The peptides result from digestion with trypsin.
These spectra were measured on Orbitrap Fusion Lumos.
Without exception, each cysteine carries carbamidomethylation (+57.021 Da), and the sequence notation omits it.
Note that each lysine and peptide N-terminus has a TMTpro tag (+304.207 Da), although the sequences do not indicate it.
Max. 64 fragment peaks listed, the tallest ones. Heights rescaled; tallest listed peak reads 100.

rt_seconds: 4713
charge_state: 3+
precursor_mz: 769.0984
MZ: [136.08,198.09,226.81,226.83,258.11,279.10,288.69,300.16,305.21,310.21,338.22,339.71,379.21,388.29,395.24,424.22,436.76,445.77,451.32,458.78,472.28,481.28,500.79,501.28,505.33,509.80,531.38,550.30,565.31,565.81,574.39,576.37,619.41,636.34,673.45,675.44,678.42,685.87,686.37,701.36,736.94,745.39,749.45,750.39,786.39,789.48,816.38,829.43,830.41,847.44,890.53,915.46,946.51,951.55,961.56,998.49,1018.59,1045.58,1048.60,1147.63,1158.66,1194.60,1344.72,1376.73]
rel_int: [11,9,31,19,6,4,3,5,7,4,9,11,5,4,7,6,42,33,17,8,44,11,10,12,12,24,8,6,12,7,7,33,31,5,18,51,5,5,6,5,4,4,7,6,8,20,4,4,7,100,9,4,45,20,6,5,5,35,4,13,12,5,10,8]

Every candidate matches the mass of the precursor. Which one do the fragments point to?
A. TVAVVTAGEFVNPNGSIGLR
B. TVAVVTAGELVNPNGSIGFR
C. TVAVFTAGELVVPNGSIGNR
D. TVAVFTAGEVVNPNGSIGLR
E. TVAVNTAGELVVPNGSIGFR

E
Counting the matched b and y ions gives 3 for A, 8 for B, 3 for C, 3 for D and 17 for E.

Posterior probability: 99%
Peaks accounted for: y8 847.44 | b4 675.44 | y9 946.51 | y10 1045.58 | b3 576.37 | b5 789.48 | b9 1147.63 | b2 505.33 | y11 1158.66 | y13 1344.72 | b6 890.53 | y8-NH3 830.41 | tag ion 305.21 | y8++ 424.22 | y7 750.39 | b7 961.56 | internal AGE 258.11 | y6 636.34 | internal GEL 300.16 | y3 379.21 | b8 1018.59 | y8-H2O 829.43
Likely interfering peptide: LLM(ox)AIGEPVM(ox)VDTAQEPR (3+), giving b2 531.38 | b3 678.42 | y6 701.36 | b4 749.45 | y7 816.38 | y8 915.46 | b7 1048.60